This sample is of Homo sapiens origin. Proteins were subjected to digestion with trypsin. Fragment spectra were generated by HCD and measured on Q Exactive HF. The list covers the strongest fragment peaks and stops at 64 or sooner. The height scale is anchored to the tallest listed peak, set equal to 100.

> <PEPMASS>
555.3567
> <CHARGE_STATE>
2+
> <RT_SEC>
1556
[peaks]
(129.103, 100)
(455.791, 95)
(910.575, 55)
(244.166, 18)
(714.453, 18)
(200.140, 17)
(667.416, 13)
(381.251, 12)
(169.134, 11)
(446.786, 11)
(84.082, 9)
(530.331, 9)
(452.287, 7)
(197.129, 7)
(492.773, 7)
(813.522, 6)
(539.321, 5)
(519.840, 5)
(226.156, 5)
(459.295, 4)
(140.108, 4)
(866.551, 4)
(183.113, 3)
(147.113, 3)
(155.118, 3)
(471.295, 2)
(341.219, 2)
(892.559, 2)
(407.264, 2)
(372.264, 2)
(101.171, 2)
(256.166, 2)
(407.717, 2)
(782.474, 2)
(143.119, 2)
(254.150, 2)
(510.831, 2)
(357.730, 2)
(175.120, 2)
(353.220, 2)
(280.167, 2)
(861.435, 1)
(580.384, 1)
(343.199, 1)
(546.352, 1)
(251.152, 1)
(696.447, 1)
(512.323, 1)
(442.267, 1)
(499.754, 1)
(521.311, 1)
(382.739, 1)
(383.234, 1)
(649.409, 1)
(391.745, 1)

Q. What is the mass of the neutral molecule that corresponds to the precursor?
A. Neutral mass: 1108.699 Da; formula: (m/z − 1.00728) × 2.

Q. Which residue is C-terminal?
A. The residue is lysine (K).

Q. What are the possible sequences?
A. AKPVK[Propionyl]ASKPK
Certainty: 90%

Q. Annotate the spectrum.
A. 84.082 [immonium K-NH3]; 129.103 [y1-H2O]; 147.113 [y1]; 169.134 [internal PV-CO]; 183.113 [b2-NH3]; 197.129 [internal PV]; 200.140 [b2]; 226.156 [y2-H2O]; 244.166 [y2]; 256.166 [internal K[Propionyl]A]; 280.167 [b3-NH3]; 343.199 [internal K[Propionyl]AS]; 357.730 [y6++]; 372.264 [y3]; 381.251 [internal PVK[Propionyl]]; 407.264 [y7++]; 442.267 [y4-NH3]; 446.786 [y8-H2O++]; 452.287 [internal PVK[Propionyl]A]; 455.791 [y8++]; 459.295 [y4]; 471.295 [internal K[Propionyl]ASK]; 510.831 [y9-H2O++]; 512.323 [y5-H2O]; 519.840 [y9++]; 530.331 [y5]; 539.321 [internal PVK[Propionyl]AS]; 546.352 [parent-H2O++]; 580.384 [b5]; 667.416 [internal PVK[Propionyl]ASK]; 696.447 [y6-H2O]; 714.453 [y6]; 813.522 [y7]; 866.551 [b8]; 892.559 [y8-H2O]; 910.575 [y8]